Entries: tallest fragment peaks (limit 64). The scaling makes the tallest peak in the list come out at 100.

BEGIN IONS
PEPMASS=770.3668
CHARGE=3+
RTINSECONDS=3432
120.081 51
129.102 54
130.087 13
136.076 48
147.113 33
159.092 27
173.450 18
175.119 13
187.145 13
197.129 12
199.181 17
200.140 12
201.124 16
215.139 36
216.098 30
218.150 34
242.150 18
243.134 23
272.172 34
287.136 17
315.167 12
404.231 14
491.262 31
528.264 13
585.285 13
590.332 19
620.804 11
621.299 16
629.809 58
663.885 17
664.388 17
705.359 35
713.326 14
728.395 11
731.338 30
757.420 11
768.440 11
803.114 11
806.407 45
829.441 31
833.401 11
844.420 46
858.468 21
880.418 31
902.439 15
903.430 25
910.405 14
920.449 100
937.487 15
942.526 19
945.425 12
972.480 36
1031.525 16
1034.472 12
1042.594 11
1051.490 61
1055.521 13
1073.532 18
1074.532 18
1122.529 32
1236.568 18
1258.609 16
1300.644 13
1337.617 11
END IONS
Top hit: KADWETLQTNAMNTDVSWAK, 0.99
Calculated monoisotopic mass: 2308.0794 Da
Mass error: -0.4 ppm
Share of listed intensity explained: 69%
Backbone bonds with an ion: 16 of 19
Precursor neutral mass: 2308.079 Da
Order taken from the database: K1-A2, W4-T6
What each peak is: 920.449 = y(8), 1051.490 = y(9), 629.809 = b(11)++, 129.102 = y(1)-H2O, 844.420 = b(7), 806.407 = y(7), 215.139 = TL internal, 972.480 = b(8), 705.359 = y(6), 218.150 = y(2), 147.113 = y(1), 1122.529 = y(10), 491.262 = y(4), 216.098 = TN internal, 731.338 = b(6), 159.092 = Imm-W, 903.430 = y(8)-NH3, 590.332 = y(5), 242.150 = LQ internal, 1236.568 = y(11), 1074.532 = b(9) isotope, 1073.532 = b(9), 287.136 = TNA internal, 1258.609 = b(11), 621.299 = b(11)-NH3++, 201.124 = y(2)-NH3, 902.439 = y(8)-H2O, 404.231 = y(3), 713.326 = b(6)-H2O, 130.087 = y(1)-NH3, 187.145 = TL-CO internal, 585.285 = b(10)-H2O++, 528.264 = b(9)-H2O++, 1055.521 = b(9)-H2O, 1034.472 = y(9)-NH3, 200.140 = b(2), 315.167 = b(3), 197.129 = TL-H2O internal, 620.804 = b(11)-H2O++, 1337.617 = y(12)

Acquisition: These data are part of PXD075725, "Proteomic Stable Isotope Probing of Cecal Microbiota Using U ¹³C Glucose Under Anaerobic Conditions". Sample details: organism: mouse cecal microbiota; treatment: 100% U-13C glucose labelling; medium: deoxygenated M9 medium with 0.3 g/L sodium thioglycolate; setting: anaerobic incubation. The peptides come from proteins digested with trypsin. Instrument: Orbitrap Fusion Lumos, HCD.